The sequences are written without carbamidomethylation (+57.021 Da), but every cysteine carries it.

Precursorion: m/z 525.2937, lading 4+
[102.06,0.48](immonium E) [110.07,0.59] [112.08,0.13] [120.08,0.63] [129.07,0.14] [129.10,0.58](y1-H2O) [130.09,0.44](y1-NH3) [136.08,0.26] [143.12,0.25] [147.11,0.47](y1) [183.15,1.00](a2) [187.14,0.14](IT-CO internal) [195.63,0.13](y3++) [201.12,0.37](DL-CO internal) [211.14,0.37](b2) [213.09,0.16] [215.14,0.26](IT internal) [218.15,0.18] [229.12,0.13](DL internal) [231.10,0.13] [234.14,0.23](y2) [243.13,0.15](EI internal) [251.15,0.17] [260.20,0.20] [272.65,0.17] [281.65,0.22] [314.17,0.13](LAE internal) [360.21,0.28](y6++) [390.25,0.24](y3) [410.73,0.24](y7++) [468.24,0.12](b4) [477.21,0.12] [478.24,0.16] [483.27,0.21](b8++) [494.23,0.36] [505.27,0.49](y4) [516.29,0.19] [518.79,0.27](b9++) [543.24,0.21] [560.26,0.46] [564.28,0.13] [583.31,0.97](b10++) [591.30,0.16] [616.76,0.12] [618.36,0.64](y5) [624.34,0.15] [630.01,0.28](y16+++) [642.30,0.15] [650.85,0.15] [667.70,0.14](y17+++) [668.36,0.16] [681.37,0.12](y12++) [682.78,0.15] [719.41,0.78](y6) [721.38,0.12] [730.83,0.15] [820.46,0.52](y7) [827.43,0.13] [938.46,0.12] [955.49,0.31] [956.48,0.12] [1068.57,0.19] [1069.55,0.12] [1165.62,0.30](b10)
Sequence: PIQEIRDLAEITTLDRSK
ID confidence: 0.99
Mods: none
Molecular formula: C90H156N26O31
Mass error: +1.3 ppm
Bonds covered: 14 of 17
Protein's organism: Homo sapiens
Residues whose order the peaks leave open: Q3-E4, I5-R6, D7-L8

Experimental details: The sample originates from Homo sapiens. Recorded for this sample: material: colorectal tissue, microdissected cells (FFPE); clinical group: adenoma. Fragmentation was carried out by HCD.